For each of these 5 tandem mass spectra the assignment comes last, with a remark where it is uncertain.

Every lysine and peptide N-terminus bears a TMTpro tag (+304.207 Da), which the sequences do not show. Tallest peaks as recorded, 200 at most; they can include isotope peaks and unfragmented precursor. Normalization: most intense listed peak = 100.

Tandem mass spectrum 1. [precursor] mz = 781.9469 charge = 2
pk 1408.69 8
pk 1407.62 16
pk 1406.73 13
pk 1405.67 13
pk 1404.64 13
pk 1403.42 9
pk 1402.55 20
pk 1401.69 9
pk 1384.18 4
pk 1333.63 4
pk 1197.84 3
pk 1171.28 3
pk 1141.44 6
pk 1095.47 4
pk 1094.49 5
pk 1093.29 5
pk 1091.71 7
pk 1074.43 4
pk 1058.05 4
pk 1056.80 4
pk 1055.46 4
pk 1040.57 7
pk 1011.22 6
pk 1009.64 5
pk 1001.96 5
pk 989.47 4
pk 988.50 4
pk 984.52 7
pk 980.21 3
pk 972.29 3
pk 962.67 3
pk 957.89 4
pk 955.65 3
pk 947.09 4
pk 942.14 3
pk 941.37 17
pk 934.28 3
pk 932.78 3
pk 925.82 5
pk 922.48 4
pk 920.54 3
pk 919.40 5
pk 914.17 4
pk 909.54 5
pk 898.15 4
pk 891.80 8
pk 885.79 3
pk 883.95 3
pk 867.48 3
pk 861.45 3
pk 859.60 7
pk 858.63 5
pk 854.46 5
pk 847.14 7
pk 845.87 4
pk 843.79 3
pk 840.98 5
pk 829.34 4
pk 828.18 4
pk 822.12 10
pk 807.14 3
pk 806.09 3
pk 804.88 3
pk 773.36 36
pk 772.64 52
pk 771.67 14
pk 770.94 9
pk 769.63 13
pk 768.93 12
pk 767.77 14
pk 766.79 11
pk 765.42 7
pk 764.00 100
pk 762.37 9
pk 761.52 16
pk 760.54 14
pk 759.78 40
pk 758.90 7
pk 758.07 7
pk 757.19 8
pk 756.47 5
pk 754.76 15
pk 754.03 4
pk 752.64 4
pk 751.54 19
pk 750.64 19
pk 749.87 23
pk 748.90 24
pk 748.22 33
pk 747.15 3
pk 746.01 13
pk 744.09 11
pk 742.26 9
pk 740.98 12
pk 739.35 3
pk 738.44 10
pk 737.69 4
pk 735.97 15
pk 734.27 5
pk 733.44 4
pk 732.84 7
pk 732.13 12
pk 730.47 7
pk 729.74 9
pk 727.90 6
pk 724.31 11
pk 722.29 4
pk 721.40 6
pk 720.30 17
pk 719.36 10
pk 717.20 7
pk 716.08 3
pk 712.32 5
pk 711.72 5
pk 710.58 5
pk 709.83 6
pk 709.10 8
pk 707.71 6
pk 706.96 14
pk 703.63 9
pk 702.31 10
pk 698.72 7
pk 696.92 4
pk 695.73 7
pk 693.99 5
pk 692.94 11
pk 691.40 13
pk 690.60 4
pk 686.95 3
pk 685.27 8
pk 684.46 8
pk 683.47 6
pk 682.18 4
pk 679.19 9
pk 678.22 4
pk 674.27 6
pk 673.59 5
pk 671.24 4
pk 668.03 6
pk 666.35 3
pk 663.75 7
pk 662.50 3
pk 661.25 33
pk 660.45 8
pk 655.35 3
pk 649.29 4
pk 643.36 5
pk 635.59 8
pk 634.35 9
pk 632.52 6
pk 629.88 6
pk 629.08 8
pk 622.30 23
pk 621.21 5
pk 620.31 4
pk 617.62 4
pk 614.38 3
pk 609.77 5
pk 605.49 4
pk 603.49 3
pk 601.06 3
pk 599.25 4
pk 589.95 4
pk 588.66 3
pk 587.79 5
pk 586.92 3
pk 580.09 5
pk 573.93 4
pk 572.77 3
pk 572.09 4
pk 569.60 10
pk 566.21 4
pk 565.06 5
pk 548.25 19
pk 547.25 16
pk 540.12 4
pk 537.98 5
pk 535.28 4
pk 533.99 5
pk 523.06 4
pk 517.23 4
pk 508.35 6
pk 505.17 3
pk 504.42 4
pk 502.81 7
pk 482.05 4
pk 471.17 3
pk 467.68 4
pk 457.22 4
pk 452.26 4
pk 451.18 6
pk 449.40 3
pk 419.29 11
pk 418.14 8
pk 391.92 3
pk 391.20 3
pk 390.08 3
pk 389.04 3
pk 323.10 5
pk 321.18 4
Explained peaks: 772.64 = precursor-H2O^2 | 661.25 = b4-H2O | 622.30 = y3 or b3 | 941.37 = y6 or b6 | 679.19 = b4 | 1040.57 = y7 | 508.35 = y2 | 451.18 = y1 | 1094.49 = b8-H2O | 1055.46 = b7
ID: SMVGVYNGK
Confidence: 0.55
Also possible: GGHRGGGGGGGK selected as M+1, 0.15; another sequence or form, 0.30
Observed mass: 1561.879 Da

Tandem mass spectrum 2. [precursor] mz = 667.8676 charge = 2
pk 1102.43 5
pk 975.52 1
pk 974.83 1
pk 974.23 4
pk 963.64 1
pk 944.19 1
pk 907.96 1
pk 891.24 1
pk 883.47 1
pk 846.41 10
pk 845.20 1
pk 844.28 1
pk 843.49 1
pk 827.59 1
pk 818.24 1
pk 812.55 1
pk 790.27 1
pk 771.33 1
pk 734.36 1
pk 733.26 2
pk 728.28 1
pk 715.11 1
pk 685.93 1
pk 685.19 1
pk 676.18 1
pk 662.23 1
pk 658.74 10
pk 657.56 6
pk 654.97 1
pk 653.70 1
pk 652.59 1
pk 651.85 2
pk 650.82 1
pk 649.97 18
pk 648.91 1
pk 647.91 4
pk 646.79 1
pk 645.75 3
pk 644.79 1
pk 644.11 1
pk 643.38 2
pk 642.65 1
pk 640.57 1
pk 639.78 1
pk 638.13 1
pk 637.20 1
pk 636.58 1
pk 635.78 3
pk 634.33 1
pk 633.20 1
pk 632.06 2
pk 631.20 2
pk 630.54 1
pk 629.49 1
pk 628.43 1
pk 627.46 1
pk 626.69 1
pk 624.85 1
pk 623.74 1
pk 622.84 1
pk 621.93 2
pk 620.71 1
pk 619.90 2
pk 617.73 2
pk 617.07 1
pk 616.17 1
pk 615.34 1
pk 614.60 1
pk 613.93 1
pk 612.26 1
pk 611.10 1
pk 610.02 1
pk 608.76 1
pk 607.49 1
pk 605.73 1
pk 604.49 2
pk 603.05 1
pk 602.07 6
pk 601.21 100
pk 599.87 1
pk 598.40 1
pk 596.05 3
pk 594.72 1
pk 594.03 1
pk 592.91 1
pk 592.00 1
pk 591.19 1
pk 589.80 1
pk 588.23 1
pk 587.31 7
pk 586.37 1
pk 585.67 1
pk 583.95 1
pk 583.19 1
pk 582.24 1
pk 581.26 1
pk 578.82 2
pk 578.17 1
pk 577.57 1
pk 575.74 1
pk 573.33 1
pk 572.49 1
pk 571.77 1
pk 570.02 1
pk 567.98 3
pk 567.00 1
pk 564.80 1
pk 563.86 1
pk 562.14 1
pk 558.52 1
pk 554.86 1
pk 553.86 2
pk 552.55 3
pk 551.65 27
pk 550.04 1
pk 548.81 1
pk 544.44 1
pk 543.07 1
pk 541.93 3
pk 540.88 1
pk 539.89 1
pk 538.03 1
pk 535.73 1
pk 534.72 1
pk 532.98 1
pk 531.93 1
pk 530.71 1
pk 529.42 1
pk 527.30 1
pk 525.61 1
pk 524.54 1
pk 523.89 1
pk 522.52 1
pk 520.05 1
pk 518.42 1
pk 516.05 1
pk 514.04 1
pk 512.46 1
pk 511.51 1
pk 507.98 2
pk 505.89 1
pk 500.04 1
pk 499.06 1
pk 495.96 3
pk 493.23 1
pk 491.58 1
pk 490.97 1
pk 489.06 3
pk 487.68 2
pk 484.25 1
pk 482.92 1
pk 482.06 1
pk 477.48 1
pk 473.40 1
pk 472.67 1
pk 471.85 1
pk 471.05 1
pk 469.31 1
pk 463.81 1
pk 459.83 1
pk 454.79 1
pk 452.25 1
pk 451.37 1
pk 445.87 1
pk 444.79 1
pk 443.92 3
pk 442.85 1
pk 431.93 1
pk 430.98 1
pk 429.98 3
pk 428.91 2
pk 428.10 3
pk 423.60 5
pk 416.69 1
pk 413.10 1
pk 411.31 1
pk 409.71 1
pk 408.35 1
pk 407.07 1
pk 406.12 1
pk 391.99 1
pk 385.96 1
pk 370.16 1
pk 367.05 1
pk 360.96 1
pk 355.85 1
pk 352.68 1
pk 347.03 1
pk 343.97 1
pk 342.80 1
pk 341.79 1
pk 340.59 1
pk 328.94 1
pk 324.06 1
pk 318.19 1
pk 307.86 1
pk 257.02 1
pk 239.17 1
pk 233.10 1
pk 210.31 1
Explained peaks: 658.74 = precursor-H2O^2 | 846.41 = b4 | 1102.43 = b6 | 974.23 = b5 | 489.06 = y4 | 733.26 = b3 | 734.36 = b3 13C
ID: WELLQQVD
Confidence: 0.85
Also possible: another sequence or form, 0.15
Calculated monoisotopic mass: 1333.7203 Da; Intensity explained: 9%; Cleavages seen: 4 of 7; Observed mass: 1333.721 Da; Order taken from the database: W1-L3, V7-D8

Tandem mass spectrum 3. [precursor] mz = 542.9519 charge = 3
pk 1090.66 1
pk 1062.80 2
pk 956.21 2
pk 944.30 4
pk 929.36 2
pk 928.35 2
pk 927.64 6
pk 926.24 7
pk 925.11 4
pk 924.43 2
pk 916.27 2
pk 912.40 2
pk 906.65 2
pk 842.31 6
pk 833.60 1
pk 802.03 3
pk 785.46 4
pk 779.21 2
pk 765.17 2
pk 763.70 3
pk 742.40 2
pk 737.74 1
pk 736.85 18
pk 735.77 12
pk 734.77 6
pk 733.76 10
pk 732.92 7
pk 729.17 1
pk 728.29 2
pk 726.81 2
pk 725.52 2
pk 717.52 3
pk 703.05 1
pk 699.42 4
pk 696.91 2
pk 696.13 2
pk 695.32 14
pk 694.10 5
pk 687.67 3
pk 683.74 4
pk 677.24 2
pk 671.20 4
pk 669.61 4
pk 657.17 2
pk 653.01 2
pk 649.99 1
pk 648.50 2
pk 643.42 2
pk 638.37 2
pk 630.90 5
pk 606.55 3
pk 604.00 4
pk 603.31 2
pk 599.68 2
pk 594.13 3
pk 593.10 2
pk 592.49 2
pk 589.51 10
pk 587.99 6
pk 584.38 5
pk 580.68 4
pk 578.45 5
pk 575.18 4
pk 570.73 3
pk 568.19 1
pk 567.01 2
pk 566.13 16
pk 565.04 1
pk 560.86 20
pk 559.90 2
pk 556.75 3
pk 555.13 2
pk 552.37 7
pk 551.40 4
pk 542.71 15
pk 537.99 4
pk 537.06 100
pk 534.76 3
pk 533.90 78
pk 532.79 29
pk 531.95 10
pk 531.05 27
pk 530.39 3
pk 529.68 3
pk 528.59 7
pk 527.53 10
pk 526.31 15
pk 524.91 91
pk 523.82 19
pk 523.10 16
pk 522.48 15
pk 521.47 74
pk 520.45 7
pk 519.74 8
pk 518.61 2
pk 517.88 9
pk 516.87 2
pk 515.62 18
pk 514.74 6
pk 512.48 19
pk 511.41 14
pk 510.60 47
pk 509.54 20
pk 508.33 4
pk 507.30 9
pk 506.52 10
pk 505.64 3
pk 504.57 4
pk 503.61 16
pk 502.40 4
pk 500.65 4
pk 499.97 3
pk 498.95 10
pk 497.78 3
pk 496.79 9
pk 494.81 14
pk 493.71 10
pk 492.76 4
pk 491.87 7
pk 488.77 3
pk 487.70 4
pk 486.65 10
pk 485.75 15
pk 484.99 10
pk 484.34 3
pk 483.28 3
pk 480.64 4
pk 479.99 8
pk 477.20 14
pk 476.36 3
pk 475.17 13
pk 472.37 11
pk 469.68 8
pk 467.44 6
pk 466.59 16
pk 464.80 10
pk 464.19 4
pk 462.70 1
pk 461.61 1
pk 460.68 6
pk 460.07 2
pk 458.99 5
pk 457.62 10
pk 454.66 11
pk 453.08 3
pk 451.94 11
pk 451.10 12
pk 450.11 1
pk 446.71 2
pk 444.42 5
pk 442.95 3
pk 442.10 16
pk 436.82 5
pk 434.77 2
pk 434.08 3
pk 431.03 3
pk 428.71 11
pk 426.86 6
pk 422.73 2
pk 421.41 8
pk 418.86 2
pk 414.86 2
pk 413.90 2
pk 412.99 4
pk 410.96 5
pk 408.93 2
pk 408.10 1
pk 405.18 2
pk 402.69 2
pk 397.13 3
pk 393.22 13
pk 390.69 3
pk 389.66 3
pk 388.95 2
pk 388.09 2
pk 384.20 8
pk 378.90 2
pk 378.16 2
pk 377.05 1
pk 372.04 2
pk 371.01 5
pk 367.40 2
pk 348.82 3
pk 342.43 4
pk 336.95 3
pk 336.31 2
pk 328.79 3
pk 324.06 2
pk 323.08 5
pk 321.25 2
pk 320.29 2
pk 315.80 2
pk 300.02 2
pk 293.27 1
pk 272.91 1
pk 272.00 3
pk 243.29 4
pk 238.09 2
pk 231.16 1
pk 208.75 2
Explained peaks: 537.06 = precursor-H2O^3 | 531.05 = b6^2 | 566.13 = y2 | 466.59 = b5^2 | 442.10 = b1 | 695.32 = y3 | 393.22 = b4^2 | 451.10 = y1 | 472.37 = y5^2 | 457.62 = b5-H2O^2 | 842.31 = y4 | 442.95 = b1 13C | 567.01 = y2 13C | 696.13 = y3 13C
ID: HQNTM(ox)EDK
Confidence: 0.95
Calculated monoisotopic mass: 1625.8329 Da; Intensity explained: 17%; Cleavages seen: 6 of 7; Observed mass: 1625.834 Da; Order taken from the database: Q2-N3

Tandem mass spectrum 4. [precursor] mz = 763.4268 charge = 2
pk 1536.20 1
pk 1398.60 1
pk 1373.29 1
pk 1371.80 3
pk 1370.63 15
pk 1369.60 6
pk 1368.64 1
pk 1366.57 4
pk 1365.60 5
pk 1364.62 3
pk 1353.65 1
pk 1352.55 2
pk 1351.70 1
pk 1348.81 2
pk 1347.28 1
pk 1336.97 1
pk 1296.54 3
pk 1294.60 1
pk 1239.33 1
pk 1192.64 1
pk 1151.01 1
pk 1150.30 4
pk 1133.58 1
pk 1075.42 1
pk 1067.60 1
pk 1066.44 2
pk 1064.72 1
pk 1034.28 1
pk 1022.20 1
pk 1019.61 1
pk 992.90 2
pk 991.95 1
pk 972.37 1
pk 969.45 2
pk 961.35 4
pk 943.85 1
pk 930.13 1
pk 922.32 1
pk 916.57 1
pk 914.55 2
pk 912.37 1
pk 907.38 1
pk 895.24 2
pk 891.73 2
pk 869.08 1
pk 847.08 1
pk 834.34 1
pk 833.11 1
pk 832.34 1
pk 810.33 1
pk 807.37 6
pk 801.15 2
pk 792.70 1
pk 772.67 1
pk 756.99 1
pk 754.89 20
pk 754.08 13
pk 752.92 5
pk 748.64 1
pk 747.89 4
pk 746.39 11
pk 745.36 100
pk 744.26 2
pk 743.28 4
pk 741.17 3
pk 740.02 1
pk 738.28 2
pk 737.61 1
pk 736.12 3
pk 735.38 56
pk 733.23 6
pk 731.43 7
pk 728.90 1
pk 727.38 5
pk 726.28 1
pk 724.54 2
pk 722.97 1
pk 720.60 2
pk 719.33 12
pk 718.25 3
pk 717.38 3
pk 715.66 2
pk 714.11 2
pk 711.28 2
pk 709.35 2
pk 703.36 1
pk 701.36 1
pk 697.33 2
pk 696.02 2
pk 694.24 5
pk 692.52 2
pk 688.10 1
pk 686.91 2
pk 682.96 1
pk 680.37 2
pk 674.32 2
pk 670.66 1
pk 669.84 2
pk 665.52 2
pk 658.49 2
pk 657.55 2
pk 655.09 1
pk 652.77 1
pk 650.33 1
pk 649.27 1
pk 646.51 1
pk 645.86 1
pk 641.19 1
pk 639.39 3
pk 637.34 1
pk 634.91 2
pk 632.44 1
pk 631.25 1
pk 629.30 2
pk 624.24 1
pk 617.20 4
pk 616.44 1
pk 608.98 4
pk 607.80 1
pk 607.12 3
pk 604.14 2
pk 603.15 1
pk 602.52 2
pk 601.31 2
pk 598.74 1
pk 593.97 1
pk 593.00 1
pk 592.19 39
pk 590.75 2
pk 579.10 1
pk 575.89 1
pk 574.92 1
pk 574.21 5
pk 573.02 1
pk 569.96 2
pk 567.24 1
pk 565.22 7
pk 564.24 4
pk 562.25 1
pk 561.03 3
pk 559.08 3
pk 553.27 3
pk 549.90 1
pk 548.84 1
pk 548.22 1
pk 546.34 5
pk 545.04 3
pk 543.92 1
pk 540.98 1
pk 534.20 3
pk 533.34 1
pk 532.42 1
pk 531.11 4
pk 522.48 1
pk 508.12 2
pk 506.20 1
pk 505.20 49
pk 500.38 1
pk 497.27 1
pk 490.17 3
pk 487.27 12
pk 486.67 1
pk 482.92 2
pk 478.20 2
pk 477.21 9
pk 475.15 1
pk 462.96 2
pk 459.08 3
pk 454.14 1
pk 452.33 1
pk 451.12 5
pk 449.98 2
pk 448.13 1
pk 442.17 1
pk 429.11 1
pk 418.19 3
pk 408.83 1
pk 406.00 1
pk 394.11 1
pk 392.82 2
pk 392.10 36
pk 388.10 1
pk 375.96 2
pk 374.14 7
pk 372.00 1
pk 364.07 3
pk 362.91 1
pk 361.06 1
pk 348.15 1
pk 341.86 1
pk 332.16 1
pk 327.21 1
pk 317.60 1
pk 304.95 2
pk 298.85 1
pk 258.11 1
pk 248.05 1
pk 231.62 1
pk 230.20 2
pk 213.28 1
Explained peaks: 754.08 = precursor-H2O^2 | 719.33 = b4 | 565.22 = y2 | 807.37 = y4 | 451.12 = y1 | 694.24 = y3 | 961.35 = b6 | 490.17 = b2 | 604.14 = b3
ID: ANNDLENK
Confidence: 0.75
Also possible: another sequence or form, 0.25
Observed mass: 1524.839 Da

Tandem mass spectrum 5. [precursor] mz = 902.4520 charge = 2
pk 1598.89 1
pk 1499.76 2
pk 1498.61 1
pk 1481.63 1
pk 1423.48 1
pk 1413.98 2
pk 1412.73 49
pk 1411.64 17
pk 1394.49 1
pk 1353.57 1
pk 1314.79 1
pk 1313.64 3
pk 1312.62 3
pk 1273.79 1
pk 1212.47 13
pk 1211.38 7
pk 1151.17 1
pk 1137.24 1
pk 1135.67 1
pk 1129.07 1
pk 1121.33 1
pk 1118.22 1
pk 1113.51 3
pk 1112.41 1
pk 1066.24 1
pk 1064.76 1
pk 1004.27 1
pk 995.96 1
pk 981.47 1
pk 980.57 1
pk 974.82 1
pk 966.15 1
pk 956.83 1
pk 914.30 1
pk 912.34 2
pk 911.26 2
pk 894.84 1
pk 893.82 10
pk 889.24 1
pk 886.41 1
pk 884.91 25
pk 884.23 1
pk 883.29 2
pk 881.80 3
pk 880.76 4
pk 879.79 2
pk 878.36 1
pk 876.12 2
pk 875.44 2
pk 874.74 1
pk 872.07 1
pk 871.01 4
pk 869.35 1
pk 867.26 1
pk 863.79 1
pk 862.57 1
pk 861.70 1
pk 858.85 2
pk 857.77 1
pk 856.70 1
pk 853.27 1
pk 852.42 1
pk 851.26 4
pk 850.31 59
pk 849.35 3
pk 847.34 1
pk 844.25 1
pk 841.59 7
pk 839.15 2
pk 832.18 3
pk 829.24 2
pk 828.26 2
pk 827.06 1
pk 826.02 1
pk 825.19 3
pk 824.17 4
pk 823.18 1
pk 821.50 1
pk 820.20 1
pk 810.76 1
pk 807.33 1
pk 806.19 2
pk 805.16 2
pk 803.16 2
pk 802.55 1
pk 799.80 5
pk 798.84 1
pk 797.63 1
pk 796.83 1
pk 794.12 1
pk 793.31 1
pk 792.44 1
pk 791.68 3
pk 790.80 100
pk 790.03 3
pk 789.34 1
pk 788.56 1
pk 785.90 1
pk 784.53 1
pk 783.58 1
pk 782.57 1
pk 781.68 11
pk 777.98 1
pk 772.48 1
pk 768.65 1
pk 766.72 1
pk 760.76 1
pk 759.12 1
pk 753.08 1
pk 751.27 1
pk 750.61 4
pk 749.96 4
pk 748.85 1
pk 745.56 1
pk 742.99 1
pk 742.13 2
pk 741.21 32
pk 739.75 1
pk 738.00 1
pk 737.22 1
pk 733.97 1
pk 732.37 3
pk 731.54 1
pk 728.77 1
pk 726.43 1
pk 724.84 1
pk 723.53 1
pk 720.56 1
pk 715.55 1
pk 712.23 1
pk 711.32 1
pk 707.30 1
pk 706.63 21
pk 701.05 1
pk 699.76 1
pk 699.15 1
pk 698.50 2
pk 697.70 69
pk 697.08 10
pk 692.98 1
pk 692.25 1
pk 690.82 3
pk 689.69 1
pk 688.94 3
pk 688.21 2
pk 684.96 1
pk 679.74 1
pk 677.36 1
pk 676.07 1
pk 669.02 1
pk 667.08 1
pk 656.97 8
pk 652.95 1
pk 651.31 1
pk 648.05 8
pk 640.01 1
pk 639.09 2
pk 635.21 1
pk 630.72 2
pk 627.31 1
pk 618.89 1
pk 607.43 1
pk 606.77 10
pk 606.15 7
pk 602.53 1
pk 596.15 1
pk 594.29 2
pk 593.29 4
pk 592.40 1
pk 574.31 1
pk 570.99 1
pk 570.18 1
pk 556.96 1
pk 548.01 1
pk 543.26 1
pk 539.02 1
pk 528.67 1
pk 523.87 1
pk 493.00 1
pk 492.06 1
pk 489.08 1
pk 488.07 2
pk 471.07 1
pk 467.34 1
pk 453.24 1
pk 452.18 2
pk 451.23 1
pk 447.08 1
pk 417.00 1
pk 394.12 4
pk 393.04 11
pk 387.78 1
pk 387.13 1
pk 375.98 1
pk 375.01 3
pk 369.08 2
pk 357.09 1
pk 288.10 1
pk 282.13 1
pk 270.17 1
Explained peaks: 1411.64 = b11 | 393.04 = y4 | 1211.38 = b9 | 593.29 = y6 | 824.17 = b5 | 394.12 = y4 13C | 375.01 = y4-H2O | 1312.62 = b10 | 883.29 = a6 | 594.29 = y6 13C | 375.98 = y4-H2O 13C
ID: M(ox)SGDLSSNVTVSVTS
Confidence: 0.90
Calculated monoisotopic mass: 1802.8892 Da; Intensity explained: 8%; Cleavages seen: 4 of 14; Observed mass: 1802.889 Da; Order taken from the database: M1-L5, S6-V9, S12-S15

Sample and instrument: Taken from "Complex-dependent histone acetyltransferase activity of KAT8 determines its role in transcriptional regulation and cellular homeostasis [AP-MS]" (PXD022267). The sample material stems from Homo sapiens. The sample: strain: THP-1; material: cells, anti-FLAG immunoprecipitate; treatment: anti-FLAG pull-down; mixed bait: parental, FLAG-KANSL2, FLAG-KANSL3, FLAG-KAT8. Digestion was done with trypsin. Run on Orbitrap Fusion Lumos, fragmented with CID. Expect fragment mass errors of up to 0.5 m/z.